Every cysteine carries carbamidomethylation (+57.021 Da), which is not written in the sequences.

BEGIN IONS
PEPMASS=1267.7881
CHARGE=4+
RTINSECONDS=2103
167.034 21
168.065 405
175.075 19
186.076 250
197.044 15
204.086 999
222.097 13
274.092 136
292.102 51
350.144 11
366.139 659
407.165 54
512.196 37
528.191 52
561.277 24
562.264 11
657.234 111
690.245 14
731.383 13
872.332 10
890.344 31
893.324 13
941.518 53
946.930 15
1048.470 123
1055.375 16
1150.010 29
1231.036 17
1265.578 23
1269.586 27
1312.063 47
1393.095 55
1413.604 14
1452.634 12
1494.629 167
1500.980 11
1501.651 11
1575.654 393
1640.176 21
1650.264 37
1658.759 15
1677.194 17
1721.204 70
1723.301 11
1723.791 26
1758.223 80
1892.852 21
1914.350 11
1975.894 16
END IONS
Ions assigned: none
Call: no peptide assigned

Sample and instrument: Peptides were produced with trypsin as the protease. Fragmentation by HCD.